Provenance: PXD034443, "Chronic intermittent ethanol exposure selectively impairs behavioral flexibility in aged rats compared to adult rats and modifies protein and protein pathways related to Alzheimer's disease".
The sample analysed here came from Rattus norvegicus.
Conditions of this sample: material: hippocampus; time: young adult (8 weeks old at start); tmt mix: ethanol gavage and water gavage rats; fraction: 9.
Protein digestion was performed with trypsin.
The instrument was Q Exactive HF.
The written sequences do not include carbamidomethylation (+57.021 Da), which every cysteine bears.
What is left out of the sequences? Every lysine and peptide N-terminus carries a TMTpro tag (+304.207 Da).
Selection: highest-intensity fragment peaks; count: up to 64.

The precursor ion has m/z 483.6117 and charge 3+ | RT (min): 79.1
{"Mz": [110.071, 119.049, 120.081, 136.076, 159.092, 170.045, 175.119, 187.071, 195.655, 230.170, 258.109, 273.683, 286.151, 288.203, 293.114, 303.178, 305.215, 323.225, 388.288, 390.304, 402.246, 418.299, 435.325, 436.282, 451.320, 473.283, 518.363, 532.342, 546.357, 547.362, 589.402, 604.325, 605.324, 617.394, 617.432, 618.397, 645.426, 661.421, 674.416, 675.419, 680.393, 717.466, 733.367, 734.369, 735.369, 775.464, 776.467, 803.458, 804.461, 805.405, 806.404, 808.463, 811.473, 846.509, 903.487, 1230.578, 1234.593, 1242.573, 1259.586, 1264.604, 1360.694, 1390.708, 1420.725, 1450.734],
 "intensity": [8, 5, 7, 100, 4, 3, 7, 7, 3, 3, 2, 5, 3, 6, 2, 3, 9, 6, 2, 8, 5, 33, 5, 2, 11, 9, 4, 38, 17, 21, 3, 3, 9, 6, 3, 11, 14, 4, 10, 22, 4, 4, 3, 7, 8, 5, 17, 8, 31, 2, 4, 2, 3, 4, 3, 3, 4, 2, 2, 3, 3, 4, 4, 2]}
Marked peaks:
* 532.34 = b2
* 418.30 = b1
* 645.43 = b3
* 473.28 = y4
* 305.22 = cleaved tag
* 390.30 = a1
* 175.12 = y1
* 402.25 = y3
* 617.43 = a3
* 286.15 = y2-NH3
* 604.33 = y5
* 733.37 = y6
* 303.18 = y2
Possible sequences:
1) INIAEMAVQR [very high]
Modifications: only the fixed ones; Molecular formula: C56[13C]7H110N16[15N]2O18S; Cleavages seen: 9 of 9; Neutral mass: 1447.813 Da; Stretches of unproven order: none